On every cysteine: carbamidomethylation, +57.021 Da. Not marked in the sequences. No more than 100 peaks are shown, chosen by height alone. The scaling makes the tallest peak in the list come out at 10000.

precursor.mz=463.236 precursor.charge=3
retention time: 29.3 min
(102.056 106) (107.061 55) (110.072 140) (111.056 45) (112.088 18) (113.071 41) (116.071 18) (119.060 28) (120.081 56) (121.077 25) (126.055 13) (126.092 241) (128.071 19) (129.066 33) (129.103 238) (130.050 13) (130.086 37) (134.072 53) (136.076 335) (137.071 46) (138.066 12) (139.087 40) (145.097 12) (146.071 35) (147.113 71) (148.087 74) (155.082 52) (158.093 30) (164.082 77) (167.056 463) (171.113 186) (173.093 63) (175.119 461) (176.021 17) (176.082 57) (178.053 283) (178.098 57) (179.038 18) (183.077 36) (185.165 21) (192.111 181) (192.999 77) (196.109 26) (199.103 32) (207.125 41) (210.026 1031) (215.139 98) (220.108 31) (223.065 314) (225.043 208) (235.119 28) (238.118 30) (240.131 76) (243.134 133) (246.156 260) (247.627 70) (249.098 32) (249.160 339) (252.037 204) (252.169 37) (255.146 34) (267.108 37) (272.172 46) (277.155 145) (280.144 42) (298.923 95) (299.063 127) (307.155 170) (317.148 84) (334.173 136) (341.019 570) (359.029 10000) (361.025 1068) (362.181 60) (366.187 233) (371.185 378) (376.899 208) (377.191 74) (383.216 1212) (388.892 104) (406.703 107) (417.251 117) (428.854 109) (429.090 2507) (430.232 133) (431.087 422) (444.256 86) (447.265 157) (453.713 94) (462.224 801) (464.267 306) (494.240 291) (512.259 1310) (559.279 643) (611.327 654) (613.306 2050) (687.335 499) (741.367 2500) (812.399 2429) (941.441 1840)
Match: (ac)-KYIEAGATEHAR (high)
Molecular formula: C60H94N18O20
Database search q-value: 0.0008
Observed mass: 1386.686 Da
Fragment assignments:
m/z 102.056: imm(E)
m/z 110.072: imm(H)
m/z 112.088: imm(R-NH3)
m/z 129.066: int. AG
m/z 136.076: imm(Y)
m/z 145.097: int. AT-CO
m/z 155.082: int. AT-H2O
m/z 158.093: y1-NH3
m/z 171.113: b1
m/z 173.093: int. AT
m/z 175.119: y1
m/z 192.111: y3^2
m/z 215.139: int. IE-CO
m/z 243.134: int. IE
m/z 246.156: y2
m/z 247.627: y4-H2O^2
m/z 249.098: int. EH-H2O
m/z 249.160: int. YI-CO
m/z 267.108: int. EH
m/z 277.155: int. YI
m/z 280.144: b4-NH3^2
m/z 307.155: y5^2
m/z 317.148: b2-NH3
m/z 334.173: b2
m/z 362.181: y7-H2O^2
m/z 366.187: y3-NH3
m/z 371.185: y7^2
m/z 383.216: y3
m/z 406.703: y8^2
m/z 430.232: b3-NH3
m/z 447.265: b3
m/z 494.240: y4-H2O
m/z 512.259: y4
m/z 559.279: b4-NH3
m/z 613.306: y5
m/z 687.335: b6-NH3
m/z 741.367: y7
m/z 812.399: y8
m/z 941.441: y9

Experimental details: This sample is of Chlamydomonas reinhardtii origin. Conditions of this sample: material: isolated lipid droplets; treatment: nitrogen starvation; genotype: abhd1-2 knockout. The digestion used trypsin. MS instrument: Q Exactive HF.